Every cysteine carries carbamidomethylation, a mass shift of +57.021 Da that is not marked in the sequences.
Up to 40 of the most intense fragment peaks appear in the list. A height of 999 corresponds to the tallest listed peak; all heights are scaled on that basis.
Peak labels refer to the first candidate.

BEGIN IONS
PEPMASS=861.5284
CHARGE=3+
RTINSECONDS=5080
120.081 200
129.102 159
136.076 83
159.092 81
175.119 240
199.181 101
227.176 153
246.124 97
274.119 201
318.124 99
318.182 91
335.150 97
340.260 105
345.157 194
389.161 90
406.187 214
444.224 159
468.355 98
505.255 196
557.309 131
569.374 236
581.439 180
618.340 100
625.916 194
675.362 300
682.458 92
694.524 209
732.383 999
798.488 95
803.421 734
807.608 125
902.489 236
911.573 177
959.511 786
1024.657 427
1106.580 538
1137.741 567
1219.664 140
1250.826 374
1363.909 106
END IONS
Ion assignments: 175.119 [y1], 335.150 [y2], 406.187 [y3], 505.255 [y4], 618.340 [y5], 675.362 [y6], 732.383 [y7], 803.421 [y8], 902.489 [y9], 959.511 [y10], 1106.580 [y11], 1219.664 [y12], 274.119 [b2], 345.157 [b3], 444.224 [b4], 557.309 [b5], 798.488 [b7], 911.573 [b8], 1024.657 [b9], 1137.741 [b10], 569.374 [b10++], 1250.826 [b11], 625.916 [b11++], 1363.909 [b12], 682.458 [b12++], 318.124 [y2-NH3], 389.161 [y3-NH3], 246.124 [a2], 199.181 [internal-LL-CO], 227.176 [internal-LL], 318.182 [internal-LFG], 340.260 [internal-LLL], 468.355 [internal-LKLL], 120.081 [F immonium], 159.092 [W immonium]
Best match: SWAVLKLLLLLLLFGVAGGLVACR
ID confidence: 99%
Mods: only the fixed ones | Formula: C124H208N30O27S | Mass error: +3.4 ppm | Intensity explained: 92% | Cleavages seen: 21 of 23 | Protein match: Leucine-rich repeat-containing protein 59 (LRRC59, Q96AG4) | Position in protein: 244-267 | Taxon: Homo sapiens

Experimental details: Biological source: Homo sapiens. Sample conditions: clinical group: histologically normal; time: adult; material: liver; extract: SDS-PAGE gel protein fractionation; method: gel fractionation, LTQ Orbitrap Elite; fraction: 15. Proteins were digested with trypsin. How were the ions fragmented? By HCD.